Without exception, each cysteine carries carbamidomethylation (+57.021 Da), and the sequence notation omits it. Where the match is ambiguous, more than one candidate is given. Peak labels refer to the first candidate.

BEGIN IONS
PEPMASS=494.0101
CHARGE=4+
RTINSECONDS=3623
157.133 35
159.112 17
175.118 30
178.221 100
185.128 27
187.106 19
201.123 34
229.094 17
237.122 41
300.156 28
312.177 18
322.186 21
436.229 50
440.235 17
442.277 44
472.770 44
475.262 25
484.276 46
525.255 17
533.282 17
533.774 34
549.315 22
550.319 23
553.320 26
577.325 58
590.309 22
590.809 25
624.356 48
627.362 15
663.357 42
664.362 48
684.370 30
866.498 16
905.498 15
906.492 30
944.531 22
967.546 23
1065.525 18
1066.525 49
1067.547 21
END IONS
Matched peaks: 175.118 [y(1)]; 237.122 [a(2)]; 312.177 [y(2)]; 440.235 [y(3)]; 475.262 [y(7)-18^2]; 484.276 [y(7)^2]; 553.320 [y(4)]; 577.325 [y(9)^2]; 624.356 [y(5)]; 684.370 [y(11)^2]; 866.498 [y(6)]; 967.546 [y(7)]
Match: TYNNLDVSVTK[GG]ALQHR
Confidence in the match: 0.99
Formula: C84H137N27O28 | Cleavages seen: 9 of 15

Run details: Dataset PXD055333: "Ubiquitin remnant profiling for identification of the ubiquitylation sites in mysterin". The sample under study is from Homo sapiens. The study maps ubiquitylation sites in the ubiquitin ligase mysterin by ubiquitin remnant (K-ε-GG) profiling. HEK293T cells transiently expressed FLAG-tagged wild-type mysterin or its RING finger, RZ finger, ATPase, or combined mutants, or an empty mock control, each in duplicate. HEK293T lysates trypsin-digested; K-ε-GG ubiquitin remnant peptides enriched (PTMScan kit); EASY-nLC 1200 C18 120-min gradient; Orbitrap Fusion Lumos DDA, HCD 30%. Proteins were cut into peptides with trypsin. Fragmentation: HCD; instrument: Orbitrap Fusion Lumos.